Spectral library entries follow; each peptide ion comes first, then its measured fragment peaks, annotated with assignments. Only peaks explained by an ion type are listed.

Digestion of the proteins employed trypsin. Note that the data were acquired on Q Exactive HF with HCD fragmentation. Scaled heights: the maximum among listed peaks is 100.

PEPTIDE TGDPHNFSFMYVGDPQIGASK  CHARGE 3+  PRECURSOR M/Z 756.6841
mz:120.081 int:32 imm(F),
mz:129.102 int:10 y1-H2O,
mz:130.086 int:4 y1-NH3,
mz:136.076 int:100 imm(Y),
mz:147.113 int:6 y1,
mz:157.097 int:2 internal VG,
mz:159.076 int:3 b2,
mz:198.124 int:2 internal PQ-CO,
mz:216.134 int:2 y2-H2O,
mz:226.119 int:19 internal PQ,
mz:234.146 int:7 y2,
mz:235.118 int:5 internal PH,
mz:235.145 int:14 internal YV-CO,
mz:242.150 int:3 internal QI,
mz:263.139 int:5 internal YV,
mz:267.116 int:7 internal MY-CO,
mz:272.125 int:3 internal VGD,
mz:274.101 int:3 b3,
mz:295.111 int:3 internal MY,
mz:305.182 int:3 y3,
mz:339.203 int:5 internal PQI,
mz:349.161 int:4 internal PHN,
mz:350.703 int:4 y7++,
mz:362.204 int:20 y4,
mz:396.226 int:2 internal PQIG,
mz:398.167 int:4 internal GDPQ,
mz:467.263 int:4 internal PQIGA,
mz:475.289 int:16 y5,
mz:496.230 int:4 internal PHNF,
mz:508.214 int:3 b5,
mz:583.264 int:4 internal PHNFS,
mz:586.321 int:2 y6-NH3,
mz:603.349 int:3 y6,
mz:622.260 int:5 b6,
mz:682.393 int:4 y7-H2O,
mz:700.400 int:78 y7,
mz:730.331 int:6 internal PHNFSF,
mz:769.326 int:8 b7,
mz:815.427 int:7 y8,
mz:838.348 int:6 b8-H2O,
mz:856.355 int:8 b8,
mz:872.448 int:47 y9,
mz:971.520 int:21 y10,
mz:1003.427 int:23 b9,
mz:1106.477 int:3 a10,
mz:1116.456 int:2 b10-H2O,
mz:1117.442 int:3 b10-NH3,
mz:1134.465 int:27 b10,
mz:1269.530 int:2 a11,
mz:1297.531 int:8 b11
Confidence in the match: firm

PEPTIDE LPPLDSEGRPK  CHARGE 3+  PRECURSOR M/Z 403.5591
mz:129.102 int:69 y1-H2O,
mz:130.086 int:36 y1-NH3,
mz:147.113 int:77 y1,
mz:183.149 int:100 a2,
mz:211.144 int:31 b2,
mz:244.166 int:6 y2,
mz:326.172 int:10 internal PLD,
mz:423.225 int:6 internal PPLD,
mz:457.290 int:18 y4,
mz:586.332 int:6 y5,
mz:673.365 int:18 y6,
mz:788.387 int:29 y7,
mz:901.473 int:16 y8
Confidence in the match: firm

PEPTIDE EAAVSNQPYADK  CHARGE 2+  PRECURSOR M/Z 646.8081
mz:129.102 int:57 y1-H2O,
mz:130.086 int:31 y1-NH3,
mz:136.076 int:15 imm(Y),
mz:147.113 int:61 y1,
mz:173.092 int:58 a2,
mz:183.076 int:30 b2-H2O,
mz:201.087 int:68 b2,
mz:240.133 int:6 internal AVS-H2O,
mz:244.129 int:5 a3,
mz:254.114 int:25 b3-H2O,
mz:258.145 int:26 internal AVS,
mz:262.139 int:19 y2,
mz:272.124 int:72 b3,
mz:330.141 int:17 internal SNQ,
mz:332.161 int:12 internal PYA,
mz:333.177 int:26 y3,
mz:353.183 int:11 b4-H2O,
mz:440.212 int:8 b5-H2O,
mz:447.188 int:22 internal PYAD,
mz:496.245 int:11 y4,
mz:575.278 int:7 y5-H2O,
mz:593.293 int:100 y5,
mz:703.340 int:8 y6-H2O,
mz:704.324 int:19 y6-NH3,
mz:721.344 int:7 y6,
mz:835.393 int:17 y7,
mz:922.426 int:87 y8,
mz:1021.492 int:22 y9,
mz:1092.535 int:14 y10
Confidence in the match: firm